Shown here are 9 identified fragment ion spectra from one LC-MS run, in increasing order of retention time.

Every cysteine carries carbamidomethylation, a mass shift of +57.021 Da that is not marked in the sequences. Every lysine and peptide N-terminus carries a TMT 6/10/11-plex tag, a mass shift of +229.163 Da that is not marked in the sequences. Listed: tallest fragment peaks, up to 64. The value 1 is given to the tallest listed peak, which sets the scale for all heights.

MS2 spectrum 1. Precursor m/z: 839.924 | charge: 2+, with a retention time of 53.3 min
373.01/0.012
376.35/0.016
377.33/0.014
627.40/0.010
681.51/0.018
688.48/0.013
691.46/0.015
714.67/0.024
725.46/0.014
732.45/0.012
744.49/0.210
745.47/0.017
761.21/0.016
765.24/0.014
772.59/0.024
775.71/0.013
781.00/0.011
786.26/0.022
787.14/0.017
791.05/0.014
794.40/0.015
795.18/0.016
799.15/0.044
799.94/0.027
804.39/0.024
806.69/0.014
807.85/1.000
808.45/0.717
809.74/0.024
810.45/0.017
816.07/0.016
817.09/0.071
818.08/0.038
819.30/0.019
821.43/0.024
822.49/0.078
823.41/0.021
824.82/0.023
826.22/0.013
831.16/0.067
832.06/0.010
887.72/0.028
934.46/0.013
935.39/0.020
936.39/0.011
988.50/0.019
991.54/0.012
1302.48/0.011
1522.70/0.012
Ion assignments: 831.16 [precursor-H2O 2+]
Ranking:
1) M(+15.99)NAEQQLQSTQR 0.90

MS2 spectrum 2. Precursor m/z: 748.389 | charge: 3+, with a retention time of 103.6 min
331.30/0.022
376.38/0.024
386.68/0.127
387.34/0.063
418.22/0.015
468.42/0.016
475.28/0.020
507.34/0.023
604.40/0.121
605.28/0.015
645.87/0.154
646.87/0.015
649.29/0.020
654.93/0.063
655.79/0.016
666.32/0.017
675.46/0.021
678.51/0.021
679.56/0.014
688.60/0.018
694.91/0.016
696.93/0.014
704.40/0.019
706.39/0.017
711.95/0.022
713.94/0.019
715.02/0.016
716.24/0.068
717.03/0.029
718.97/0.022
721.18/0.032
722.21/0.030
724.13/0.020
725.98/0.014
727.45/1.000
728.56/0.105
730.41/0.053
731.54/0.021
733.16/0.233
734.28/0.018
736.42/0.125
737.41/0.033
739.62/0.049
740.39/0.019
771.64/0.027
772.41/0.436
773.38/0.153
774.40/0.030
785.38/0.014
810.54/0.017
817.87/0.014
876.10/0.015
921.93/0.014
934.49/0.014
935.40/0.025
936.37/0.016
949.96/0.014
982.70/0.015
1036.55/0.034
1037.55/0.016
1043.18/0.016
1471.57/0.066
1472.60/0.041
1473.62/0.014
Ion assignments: 376.38 [y(1)], 507.34 [y(2)], 675.46 [y(4)], 772.41 [y(5)], 386.68 [y(5) 2+], 935.40 [y(6)], 1036.55 [y(7)], 604.40 [b(9) 2+], 654.93 [b(10) 2+], 1471.57 [b(11)], 736.42 [b(11) 2+], 733.16 [y(11)-H2O 2+], 645.87 [b(10)-H2O 2+], 727.45 [b(11)-H2O 2+], 773.38 [y(5) isotope], 936.37 [y(6) isotope], 1037.55 [y(7) isotope], 1472.60 [b(11) isotope]
Ranking:
1) GQESEYGNITYPPAMK 0.90

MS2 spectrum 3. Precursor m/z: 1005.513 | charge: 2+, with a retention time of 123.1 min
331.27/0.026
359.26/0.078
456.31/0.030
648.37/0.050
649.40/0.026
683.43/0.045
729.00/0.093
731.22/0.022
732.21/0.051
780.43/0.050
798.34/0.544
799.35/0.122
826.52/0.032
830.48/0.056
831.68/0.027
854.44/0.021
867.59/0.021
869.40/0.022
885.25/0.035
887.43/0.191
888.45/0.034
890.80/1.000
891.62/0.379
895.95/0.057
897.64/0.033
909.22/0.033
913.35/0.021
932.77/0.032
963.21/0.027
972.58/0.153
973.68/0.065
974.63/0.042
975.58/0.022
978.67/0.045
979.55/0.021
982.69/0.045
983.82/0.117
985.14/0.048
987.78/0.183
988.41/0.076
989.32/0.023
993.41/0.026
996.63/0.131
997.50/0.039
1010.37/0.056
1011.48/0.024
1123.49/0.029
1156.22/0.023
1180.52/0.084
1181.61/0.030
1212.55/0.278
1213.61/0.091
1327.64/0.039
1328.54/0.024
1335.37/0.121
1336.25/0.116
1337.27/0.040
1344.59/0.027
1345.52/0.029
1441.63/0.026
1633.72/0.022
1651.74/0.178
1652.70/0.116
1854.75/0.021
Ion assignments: 798.34 [y(8)], 913.35 [y(9)], 1010.37 [y(10)], 1123.49 [y(11)], 1180.52 [y(12)], 1327.64 [y(13)], 1441.63 [y(14)], 1651.74 [y(16)], 826.52 [y(16) 2+], 359.26 [b(1)], 456.31 [b(2)], 683.43 [b(4)], 830.48 [b(5)], 887.43 [b(6)], 1212.55 [b(9)], 780.43 [y(8)-H2O], 993.41 [y(10)-NH3], 1633.72 [y(16)-H2O], 869.40 [b(6)-H2O], 972.58 [a(7)], 996.63 [precursor-H2O 2+], 799.35 [y(8) isotope], 888.45 [b(6) isotope], 1011.48 [y(10) isotope], 1181.61 [y(12) isotope], 1213.61 [b(9) isotope], 1328.54 [y(13) isotope], 1652.70 [y(16) isotope]
Ranking:
1) EPLNFGIPDGSTGFSSR 0.99

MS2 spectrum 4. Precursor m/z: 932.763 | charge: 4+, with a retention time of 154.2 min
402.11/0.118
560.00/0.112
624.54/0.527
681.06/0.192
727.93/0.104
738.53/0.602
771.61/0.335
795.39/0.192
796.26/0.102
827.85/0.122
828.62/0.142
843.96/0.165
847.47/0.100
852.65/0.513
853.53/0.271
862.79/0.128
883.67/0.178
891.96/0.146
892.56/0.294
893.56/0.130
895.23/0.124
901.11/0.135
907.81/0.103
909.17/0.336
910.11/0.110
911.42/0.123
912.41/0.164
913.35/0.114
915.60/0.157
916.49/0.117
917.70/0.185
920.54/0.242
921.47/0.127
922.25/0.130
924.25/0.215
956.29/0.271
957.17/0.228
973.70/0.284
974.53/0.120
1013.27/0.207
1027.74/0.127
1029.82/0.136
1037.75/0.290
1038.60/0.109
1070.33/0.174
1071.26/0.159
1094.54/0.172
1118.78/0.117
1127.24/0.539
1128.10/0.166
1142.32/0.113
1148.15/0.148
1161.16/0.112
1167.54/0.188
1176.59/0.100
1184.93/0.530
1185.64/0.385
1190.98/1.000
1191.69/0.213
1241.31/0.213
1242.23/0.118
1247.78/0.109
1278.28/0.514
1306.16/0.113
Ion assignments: 847.47 [y(7)], 727.93 [y(10) 2+], 771.61 [y(11) 2+], 891.96 [y(13) 2+], 1013.27 [y(15) 2+], 1070.33 [y(16) 2+], 1127.24 [y(17) 2+], 1184.93 [y(18) 2+], 1241.31 [y(19) 2+], 1306.16 [y(20) 2+], 1118.78 [b(6)], 560.00 [b(6) 2+], 1247.78 [b(7)], 624.54 [b(7) 2+], 681.06 [b(8) 2+], 738.53 [b(9) 2+], 852.65 [b(11) 2+], 909.17 [b(12) 2+], 973.70 [b(13) 2+], 1037.75 [b(14) 2+], 1185.64 [b(25) 3+]
Ranking:
1) SKELTTEIDNNIEQISSYKSEITELR 0.99

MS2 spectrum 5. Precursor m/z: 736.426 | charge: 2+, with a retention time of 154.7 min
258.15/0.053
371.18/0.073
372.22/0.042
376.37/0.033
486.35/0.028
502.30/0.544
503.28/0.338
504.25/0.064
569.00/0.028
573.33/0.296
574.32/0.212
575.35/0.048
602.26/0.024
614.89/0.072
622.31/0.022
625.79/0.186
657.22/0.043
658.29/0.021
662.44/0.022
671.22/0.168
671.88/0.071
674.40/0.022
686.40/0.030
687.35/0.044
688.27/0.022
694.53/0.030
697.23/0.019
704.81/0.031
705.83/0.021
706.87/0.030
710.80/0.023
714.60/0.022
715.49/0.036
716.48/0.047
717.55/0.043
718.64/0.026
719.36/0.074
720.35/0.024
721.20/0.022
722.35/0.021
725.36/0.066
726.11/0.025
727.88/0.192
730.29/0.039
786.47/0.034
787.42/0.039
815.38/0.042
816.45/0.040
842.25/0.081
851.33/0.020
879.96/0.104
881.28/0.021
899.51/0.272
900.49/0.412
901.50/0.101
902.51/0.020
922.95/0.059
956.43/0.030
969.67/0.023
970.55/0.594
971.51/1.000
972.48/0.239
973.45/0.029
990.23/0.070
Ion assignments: 502.30 [y(4)], 573.33 [y(5)], 686.40 [y(6)], 815.38 [y(7)], 786.47 [b(5)], 899.51 [b(6)], 970.55 [b(7)]
Ranking:
1) INSIEIAPCLL 0.90

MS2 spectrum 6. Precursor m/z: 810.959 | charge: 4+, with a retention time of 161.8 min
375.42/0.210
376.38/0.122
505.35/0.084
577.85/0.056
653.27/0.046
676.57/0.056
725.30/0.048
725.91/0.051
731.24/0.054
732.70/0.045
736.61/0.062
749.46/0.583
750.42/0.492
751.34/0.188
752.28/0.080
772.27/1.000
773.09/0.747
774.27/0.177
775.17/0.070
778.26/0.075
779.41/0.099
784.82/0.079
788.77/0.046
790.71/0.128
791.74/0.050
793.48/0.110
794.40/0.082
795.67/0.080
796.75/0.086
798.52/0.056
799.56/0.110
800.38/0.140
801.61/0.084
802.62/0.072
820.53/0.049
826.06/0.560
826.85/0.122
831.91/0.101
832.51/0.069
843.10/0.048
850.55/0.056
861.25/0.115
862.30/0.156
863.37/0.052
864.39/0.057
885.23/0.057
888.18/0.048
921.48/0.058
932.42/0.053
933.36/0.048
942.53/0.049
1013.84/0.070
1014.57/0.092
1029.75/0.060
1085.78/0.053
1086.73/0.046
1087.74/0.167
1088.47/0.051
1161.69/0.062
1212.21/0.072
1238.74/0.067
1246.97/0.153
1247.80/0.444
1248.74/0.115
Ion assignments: 505.35 [y(2)], 749.46 [y(4)], 375.42 [y(4) 2+], 921.48 [y(6)], 790.71 [y(16) 3+], 772.27 [b(10) 2+], 885.23 [b(12) 2+], 1013.84 [b(14) 2+], 1246.97 [b(18) 2+]
Ranking:
1) VLSVDESIIKPEQEFFTAPFEK 0.99

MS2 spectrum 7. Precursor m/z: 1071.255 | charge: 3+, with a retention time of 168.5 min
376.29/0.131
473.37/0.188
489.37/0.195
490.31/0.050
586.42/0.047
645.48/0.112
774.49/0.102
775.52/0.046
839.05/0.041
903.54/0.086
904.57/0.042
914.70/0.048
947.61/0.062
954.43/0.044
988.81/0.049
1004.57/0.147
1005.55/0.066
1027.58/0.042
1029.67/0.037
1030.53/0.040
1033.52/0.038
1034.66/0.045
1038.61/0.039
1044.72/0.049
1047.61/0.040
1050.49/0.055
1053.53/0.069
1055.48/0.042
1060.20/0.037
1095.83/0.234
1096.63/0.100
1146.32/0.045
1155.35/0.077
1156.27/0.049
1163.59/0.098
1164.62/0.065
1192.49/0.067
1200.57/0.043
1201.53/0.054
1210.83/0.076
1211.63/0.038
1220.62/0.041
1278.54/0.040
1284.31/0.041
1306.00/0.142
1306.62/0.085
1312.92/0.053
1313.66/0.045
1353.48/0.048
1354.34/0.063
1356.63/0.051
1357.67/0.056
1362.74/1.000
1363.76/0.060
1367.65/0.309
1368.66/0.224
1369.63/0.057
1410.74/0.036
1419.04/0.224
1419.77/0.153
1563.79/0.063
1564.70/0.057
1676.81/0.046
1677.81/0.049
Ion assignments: 376.29 [y(1)], 489.37 [y(2)], 645.48 [y(4)], 774.49 [y(5)], 903.54 [y(6)], 1004.57 [y(7)], 947.61 [b(6)], 1034.66 [b(7)], 1163.59 [b(8)], 1220.62 [b(9)], 1367.65 [b(10)], 1563.79 [b(12)], 1676.81 [b(13)], 839.05 [b(13) 2+], 1155.35 [b(19) 2+], 1284.31 [b(21) 2+], 1419.04 [b(24) 2+], 1095.83 [b(18)-H2O 2+], 775.52 [y(5) isotope], 904.57 [y(6) isotope], 1005.55 [y(7) isotope], 1164.62 [b(8) isotope], 1368.66 [b(10) isotope], 1564.70 [b(12) isotope], 1677.81 [b(13) isotope]
Ranking:
1) IFTDLQSEGFPVIETSTLTEEGVIK 0.99

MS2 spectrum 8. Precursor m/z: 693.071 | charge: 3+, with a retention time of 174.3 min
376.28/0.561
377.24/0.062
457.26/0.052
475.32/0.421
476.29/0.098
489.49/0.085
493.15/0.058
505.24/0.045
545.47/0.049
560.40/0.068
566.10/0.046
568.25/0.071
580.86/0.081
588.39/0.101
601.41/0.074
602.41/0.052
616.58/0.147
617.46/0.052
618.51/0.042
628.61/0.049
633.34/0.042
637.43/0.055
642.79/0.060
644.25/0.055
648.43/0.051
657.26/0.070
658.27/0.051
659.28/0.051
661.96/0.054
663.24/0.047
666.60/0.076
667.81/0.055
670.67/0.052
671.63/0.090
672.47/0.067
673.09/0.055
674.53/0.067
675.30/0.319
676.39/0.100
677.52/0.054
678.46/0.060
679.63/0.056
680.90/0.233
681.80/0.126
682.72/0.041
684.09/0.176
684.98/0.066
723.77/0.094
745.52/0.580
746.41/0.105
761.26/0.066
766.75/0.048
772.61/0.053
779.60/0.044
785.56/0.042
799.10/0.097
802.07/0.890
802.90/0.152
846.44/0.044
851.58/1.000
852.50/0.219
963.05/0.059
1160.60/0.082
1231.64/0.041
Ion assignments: 376.28 [y(1)], 475.32 [y(2)], 588.39 [y(3)], 846.44 [y(5)], 785.56 [b(6)], 1160.60 [b(9)], 580.86 [b(9) 2+], 1231.64 [b(10)], 616.58 [b(10) 2+], 680.90 [b(11) 2+], 745.52 [b(12) 2+], 802.07 [b(13) 2+], 851.58 [b(14) 2+], 457.26 [y(2)-H2O], 377.24 [y(1) isotope], 476.29 [y(2) isotope]
Ranking:
1) LSGLNAFDIAEELVK 0.90

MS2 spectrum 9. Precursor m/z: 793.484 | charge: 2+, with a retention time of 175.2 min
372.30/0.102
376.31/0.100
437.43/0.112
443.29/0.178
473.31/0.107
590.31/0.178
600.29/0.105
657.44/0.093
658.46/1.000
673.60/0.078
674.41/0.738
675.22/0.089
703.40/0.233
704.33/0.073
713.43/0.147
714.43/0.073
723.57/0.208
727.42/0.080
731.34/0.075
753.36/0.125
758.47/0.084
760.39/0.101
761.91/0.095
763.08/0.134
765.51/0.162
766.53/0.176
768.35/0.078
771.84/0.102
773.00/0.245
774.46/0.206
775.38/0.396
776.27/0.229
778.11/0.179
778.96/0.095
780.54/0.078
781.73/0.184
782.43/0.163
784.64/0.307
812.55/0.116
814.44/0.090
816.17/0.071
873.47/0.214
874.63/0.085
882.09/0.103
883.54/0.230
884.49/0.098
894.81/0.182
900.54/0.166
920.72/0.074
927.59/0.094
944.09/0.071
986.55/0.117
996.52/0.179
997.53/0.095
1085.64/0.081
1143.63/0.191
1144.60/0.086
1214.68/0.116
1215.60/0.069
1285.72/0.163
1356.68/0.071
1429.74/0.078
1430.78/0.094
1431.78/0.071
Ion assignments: 600.29 [y(6)], 713.43 [y(7)], 812.55 [y(8)], 883.54 [y(9)], 996.52 [y(10)], 1143.63 [y(11)], 1214.68 [y(12)], 1285.72 [y(13)], 372.30 [b(2)], 443.29 [b(3)], 590.31 [b(4)], 703.40 [b(5)], 774.46 [b(6)], 873.47 [b(7)], 986.55 [b(8)], 1085.64 [b(9)], 784.64 [precursor-H2O 2+], 704.33 [b(5) isotope], 714.43 [y(7) isotope], 874.63 [b(7) isotope], 884.49 [y(9) isotope], 997.53 [y(10) isotope], 1144.60 [y(11) isotope], 1215.60 [y(12) isotope]
Ranking:
1) AAAFLAVLVASAPR 0.99

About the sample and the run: This sample is of Homo sapiens origin. The study characterises ABD957, a selective covalent inhibitor of ABHD17 depalmitoylases, and its effects on N-Ras and proteome-wide protein palmitoylation in NRAS-mutant acute myeloid leukemia cells. OCI-AML3 cells were treated with inhibitors (for example ABD957 or Palmostatin M) and metabolically labelled in situ with the alkyne fatty acid probe 17-ODYA. Labelled proteins were then enriched and quantified by LC-MS. Experimental condition: strain: OCI-AML3; material: cells. For digestion, trypsin was used. Fragmentation by CID. Fragment tolerance: 0.5 m/z.